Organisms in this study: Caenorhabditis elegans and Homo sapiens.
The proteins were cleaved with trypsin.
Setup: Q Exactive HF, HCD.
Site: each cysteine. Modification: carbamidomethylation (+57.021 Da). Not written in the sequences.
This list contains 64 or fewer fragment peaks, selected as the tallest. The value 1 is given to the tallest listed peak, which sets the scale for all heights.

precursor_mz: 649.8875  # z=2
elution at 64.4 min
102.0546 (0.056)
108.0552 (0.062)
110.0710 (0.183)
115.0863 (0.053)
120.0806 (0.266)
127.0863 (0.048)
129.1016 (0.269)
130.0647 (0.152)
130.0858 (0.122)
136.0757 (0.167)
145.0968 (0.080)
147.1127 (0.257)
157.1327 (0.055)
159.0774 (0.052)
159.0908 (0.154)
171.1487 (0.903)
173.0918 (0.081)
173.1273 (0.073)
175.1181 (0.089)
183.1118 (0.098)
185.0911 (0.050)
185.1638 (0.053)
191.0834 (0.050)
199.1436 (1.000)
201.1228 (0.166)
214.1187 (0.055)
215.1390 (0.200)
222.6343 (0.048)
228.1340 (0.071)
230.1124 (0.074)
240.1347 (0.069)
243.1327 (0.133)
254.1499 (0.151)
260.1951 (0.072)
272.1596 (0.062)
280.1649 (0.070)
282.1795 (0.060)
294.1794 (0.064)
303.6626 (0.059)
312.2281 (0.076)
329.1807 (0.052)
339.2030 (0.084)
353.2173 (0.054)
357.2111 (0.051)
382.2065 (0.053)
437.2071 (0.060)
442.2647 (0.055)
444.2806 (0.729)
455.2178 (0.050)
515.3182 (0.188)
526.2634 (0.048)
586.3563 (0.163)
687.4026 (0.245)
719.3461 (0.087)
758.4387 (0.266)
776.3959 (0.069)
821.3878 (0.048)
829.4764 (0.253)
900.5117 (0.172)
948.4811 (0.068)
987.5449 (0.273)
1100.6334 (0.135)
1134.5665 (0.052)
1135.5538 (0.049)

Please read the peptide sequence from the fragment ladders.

Converting the precursor at m/z 649.8875 (2+) to neutral mass gives 1297.760 Da.

y series (read from the C-terminus; start 19.018, water plus a proton):
y1 147.1127: +128.0949 = K
y2 260.1951: +113.0824 = L/I
y4 444.2806: +184.0855 = a gap consistent with P + S
y5 515.3182: +71.0376 = A
y6 586.3563: +71.0381 = A
y7 687.4026: +101.0463 = T
y8 758.4387: +71.0361 = A
y9 829.4764: +71.0377 = A
y10 900.5117: +71.0353 = A
y11 987.5449: +87.0332 = S
y12 1100.6334: +113.0885 = L/I
What remains between the final y ion and the whole peptide (MH+)? 198.13 = maybe V + V

Here is the b series, read from the N-terminus and starting from a proton (1.007):
b2 199.1436: +198.1363 = maybe V + V
b3 312.2281: +113.0845 = L/I

From these steps alone: <gap 198.1363>LSAAATAA<gap 184.0855>LK. Each L may be isoleucine.

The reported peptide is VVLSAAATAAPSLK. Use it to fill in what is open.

198.1363: VV, 198.137 by calculation
184.0855: PS, 184.085 by calculation
Whole peptide: calculated 1297.761 Da, measured 1297.760.

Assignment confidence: almost certain, 99%
Assignments:
129.1016 → y(1)-H2O
130.0858 → y(1)-NH3
145.0968 → internal AT-CO
147.1127 → y(1)
159.0774 → internal SA
171.1487 → a(2)
173.0918 → internal AT
173.1273 → internal LS-CO
183.1118 → internal LS-H2O
185.0911 → internal PS
199.1436 → b(2)
201.1228 → internal LS
214.1187 → internal AAA
230.1124 → internal SAA
240.1347 → internal AAP
254.1499 → internal LSA-H2O
260.1951 → y(2)
272.1596 → internal LSA
312.2281 → b(3)
444.2806 → y(4)
515.3182 → y(5)
586.3563 → y(6)
687.4026 → y(7)
758.4387 → y(8)
829.4764 → y(9)
900.5117 → y(10)
987.5449 → y(11)
1100.6334 → y(12)